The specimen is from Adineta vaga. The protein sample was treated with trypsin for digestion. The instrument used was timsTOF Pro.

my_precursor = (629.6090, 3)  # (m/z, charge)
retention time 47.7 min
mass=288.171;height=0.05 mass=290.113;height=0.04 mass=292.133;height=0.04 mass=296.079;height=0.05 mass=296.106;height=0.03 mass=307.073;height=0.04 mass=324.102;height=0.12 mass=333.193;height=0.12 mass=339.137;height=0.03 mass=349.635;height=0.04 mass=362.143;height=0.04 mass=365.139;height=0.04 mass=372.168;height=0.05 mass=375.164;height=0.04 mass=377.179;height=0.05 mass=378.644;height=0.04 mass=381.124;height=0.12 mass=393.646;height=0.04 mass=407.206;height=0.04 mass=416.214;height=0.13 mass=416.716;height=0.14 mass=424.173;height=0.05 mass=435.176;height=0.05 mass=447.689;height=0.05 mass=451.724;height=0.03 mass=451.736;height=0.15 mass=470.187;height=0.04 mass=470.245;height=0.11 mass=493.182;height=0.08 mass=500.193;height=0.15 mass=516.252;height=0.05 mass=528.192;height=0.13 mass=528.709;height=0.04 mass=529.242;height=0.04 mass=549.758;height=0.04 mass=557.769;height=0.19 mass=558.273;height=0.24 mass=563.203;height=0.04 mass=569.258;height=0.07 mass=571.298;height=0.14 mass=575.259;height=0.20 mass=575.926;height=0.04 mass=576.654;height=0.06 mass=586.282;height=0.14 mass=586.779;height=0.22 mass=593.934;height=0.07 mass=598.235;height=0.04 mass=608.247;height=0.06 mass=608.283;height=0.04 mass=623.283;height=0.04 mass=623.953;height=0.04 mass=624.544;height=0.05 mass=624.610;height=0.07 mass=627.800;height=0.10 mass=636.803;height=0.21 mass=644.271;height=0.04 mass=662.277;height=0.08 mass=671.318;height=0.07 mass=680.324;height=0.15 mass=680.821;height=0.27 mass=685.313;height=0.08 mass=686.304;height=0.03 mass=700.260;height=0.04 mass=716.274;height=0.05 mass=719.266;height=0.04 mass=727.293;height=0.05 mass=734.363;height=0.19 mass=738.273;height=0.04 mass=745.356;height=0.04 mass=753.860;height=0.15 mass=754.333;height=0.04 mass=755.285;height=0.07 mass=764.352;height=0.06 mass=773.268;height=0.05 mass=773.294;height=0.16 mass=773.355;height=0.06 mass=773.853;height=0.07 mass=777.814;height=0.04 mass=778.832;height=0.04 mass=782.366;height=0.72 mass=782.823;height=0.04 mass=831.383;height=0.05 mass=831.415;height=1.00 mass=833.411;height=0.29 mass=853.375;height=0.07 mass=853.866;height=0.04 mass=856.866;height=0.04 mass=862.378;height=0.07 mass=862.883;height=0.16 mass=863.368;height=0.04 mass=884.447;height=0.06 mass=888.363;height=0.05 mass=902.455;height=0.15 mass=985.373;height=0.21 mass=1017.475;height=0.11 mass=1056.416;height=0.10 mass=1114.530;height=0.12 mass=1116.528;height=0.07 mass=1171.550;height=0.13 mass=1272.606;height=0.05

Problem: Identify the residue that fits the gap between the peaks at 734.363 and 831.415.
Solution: The spacing comes out at 97.052. That corresponds to proline (P), residue mass 97.053.

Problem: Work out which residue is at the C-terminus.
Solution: Lysine (K)

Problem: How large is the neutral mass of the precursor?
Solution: In daltons, 1885.805, from (m/z − 1.00728) × 3.

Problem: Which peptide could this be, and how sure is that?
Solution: YC(+57.02)GFSTGPDAPYTHWK, probability 99%

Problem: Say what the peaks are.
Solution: 296.106 is a2, 324.102 is b2, 333.193 is y2, 381.124 is b3, 407.206 is y6-H2O^2, 416.214 is y6^2, 416.716 is y6^2+i, 451.724 is y7^2, 470.245 is y3, 528.192 is b4, 557.769 is y9^2, 558.273 is y9^2+i, 571.298 is y4, 575.259 is y15^3, 586.282 is y10^2, 627.800 is y11-H2O^2, 636.803 is y11^2, 671.318 is y12-H2O^2, 680.324 is y12^2, 685.313 is int PYTHW, 716.274 is b6, 734.363 is y5, 753.860 is y13^2, 755.285 is b7-H2O, 773.294 is b7, 773.355 is y14-H2O^2, 773.853 is y14-NH3^2, 777.814 is b14^2, 782.366 is y14^2, 831.415 is y6, 853.375 is y15-H2O^2, 853.866 is y15-NH3^2, 862.378 is y15^2, 884.447 is y7-H2O, 902.455 is y7, 985.373 is b9, 1017.475 is y8, 1056.416 is b10, 1114.530 is y9, 1171.550 is y10, 1272.606 is y11